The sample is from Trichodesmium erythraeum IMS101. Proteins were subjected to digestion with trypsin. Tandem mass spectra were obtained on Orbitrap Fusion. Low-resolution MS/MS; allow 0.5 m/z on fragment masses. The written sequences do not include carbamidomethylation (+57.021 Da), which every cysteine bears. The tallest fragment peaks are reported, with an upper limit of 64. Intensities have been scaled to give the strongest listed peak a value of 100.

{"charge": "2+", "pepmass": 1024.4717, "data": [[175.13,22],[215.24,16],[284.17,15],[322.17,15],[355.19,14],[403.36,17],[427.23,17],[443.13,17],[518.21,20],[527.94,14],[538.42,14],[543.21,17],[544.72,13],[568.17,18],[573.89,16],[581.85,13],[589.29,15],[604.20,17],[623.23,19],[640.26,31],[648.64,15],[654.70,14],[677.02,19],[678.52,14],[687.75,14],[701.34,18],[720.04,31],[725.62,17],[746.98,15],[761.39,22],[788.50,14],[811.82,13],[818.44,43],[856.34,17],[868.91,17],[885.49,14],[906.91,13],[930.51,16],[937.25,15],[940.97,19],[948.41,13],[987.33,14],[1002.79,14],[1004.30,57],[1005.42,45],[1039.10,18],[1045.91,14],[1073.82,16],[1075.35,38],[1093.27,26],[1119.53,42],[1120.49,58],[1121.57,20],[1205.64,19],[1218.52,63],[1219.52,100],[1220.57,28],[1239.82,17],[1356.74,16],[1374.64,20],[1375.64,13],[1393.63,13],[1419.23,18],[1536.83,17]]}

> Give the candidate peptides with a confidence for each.
LTGNQCGVVDGETQADLDR
Conf.: high

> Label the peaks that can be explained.
175.13	y1+
215.24	b2+
403.36	y3+
518.21	y4+
589.29	y5+
687.75	y13++
818.44	y7+
1004.30	y9+
1005.42	y9+ 13C
1119.53	y10+
1218.52	y11+
1374.64	y13+
1375.64	y13+ 13C

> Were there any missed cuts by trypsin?
Count: 0.

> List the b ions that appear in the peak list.
b2.